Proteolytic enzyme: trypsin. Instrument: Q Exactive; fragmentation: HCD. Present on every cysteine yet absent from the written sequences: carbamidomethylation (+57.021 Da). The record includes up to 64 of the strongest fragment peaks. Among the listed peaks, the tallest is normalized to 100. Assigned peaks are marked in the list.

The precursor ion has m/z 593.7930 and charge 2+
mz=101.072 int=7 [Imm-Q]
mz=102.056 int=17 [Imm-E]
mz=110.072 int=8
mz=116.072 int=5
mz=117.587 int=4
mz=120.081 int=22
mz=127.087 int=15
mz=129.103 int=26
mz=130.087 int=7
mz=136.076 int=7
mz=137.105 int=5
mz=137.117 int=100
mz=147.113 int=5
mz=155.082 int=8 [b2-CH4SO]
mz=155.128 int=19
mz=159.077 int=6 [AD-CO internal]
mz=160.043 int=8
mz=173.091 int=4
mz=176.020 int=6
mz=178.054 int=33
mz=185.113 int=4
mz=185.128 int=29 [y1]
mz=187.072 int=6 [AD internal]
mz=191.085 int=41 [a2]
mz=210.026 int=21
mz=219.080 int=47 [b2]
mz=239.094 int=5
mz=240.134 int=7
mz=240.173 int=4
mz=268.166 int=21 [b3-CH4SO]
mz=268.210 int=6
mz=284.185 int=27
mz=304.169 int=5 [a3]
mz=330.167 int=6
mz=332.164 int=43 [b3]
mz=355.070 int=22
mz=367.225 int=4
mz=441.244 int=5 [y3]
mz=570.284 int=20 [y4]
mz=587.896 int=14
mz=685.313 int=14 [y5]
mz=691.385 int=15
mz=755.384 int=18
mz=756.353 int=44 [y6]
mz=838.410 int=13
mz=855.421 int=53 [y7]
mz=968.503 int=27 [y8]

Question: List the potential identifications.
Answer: M[+15.9949]ALVADEQQR[+10.0083], probability 99%

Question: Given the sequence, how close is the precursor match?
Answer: That is an error of +2.3 ppm, since the calculated m/z is 593.7916.

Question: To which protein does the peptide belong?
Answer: AT-rich interactive domain-containing protein 3A (ARID3A, Q99856, Homo sapiens), residues 463 to 472.

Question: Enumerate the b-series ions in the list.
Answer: b2 and b3.

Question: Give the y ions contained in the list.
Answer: y1, y3, y4, y5, y6, y7 and y8.